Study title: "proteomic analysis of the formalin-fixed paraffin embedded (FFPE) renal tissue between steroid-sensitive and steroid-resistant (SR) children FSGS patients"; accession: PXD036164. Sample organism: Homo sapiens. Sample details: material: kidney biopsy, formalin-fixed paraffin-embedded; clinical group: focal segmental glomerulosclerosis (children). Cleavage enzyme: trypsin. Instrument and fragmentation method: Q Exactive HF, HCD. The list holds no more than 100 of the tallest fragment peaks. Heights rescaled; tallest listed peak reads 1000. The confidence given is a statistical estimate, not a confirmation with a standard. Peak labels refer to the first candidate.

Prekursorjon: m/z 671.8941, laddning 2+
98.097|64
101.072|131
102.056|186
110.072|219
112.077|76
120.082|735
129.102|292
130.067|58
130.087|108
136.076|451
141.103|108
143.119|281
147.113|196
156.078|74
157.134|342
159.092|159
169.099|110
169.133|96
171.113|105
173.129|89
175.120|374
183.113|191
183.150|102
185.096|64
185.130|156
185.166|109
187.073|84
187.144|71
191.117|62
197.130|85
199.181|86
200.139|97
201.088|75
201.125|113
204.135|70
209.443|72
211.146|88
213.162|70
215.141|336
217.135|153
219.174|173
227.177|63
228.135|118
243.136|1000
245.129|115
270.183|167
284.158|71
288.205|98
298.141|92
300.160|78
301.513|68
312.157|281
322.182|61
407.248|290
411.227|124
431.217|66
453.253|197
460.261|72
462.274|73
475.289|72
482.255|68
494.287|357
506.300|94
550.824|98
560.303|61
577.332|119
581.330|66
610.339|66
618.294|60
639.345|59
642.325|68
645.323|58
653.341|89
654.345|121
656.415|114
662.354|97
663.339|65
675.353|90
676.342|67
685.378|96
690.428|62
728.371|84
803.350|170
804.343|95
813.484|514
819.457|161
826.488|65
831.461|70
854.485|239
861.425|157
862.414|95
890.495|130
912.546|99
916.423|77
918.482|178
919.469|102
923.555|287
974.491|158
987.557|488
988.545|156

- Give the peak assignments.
  147.113 (y1 +K); 506.300 (y4 +VM[+15.9949]L); 577.332 (y5 +A); 690.428 (y6 +L); 819.457 (y7 +E); 890.495 (y8 +A); 987.557 (y9 +P); 494.287 (y9 2+); 550.824 (y10 2+ +I); 243.136 (b2 +LE); 653.341 (b6); 129.102 (y1-H2O); 130.087 (y1-NH3); 560.303 (y5-NH3); 923.555 (y9-CH4SO); 215.141 (a2); 298.141 (PAE internal); 411.227 (EIPA internal); 581.330 (PAELAV internal); 102.056 (imm(E))

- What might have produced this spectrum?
  LEIPAELAVM[+15.9949]LK
Assignment confidence: 99%
Competing matches: n/a

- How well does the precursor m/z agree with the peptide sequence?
  The deviation from the calculated m/z of 671.8862 is +11.8 ppm.

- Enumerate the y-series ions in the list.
  y1, y4, y5, y6, y7, y8, y9 and y10.

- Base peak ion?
  It is b2 at m/z 243.136: the first 2 residues (LE), charge 1+.